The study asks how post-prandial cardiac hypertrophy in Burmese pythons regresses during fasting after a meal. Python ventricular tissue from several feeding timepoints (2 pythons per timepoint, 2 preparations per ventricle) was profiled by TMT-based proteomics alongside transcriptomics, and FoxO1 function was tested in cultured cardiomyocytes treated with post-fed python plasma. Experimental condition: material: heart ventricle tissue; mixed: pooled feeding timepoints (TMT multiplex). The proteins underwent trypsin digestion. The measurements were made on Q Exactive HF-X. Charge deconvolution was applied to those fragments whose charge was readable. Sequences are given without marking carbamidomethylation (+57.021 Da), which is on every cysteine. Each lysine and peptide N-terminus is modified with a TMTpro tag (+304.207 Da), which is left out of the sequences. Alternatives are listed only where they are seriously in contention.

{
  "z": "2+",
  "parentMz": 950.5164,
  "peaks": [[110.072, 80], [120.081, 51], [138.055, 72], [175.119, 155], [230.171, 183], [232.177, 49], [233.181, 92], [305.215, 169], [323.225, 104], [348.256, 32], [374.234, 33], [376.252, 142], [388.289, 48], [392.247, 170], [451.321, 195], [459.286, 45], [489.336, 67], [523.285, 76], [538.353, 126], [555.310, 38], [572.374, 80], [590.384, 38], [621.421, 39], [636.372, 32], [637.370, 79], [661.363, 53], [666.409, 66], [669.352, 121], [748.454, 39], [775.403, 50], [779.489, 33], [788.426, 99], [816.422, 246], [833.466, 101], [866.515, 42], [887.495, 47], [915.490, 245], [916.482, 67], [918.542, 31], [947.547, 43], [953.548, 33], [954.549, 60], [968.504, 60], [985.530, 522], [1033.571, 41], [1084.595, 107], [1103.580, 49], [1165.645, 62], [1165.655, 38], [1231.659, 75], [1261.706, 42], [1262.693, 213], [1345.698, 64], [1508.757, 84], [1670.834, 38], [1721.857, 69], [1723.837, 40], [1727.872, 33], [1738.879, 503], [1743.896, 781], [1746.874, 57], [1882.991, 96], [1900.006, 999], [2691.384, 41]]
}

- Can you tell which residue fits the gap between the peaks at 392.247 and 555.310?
  They sit 163.063 apart, and that matches tyrosine (Y) (residue mass 163.063).

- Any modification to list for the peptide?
  No, nothing to report.

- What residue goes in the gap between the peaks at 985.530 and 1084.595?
  The spacing comes out at 99.065. That corresponds to valine (V), residue mass 99.068.

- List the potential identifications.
  SYNFVPLNGTQSIR
Match confidence: confident
Alternatives: none

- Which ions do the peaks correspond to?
  Imm-F (120.081); y1 (175.119); whole tag (305.215); b1 (392.247); b2 (555.310); y6 (661.363); b3 (669.352); y7 (775.403); a4 (788.426); b4 (816.422); a5 (887.495); b5 (915.490); y9-NH3 (968.504); y9 (985.530); y10 (1084.595)

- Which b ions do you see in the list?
  b1, b2, b3, b4 and b5.

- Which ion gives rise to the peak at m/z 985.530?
  Peak at m/z 985.530, assigned y9: the last 9 residues (PLNGTQSIR), charge 1+.

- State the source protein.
  Protein FAM221A (FAM221A, A0A9F2PMM1), residues 105 to 118.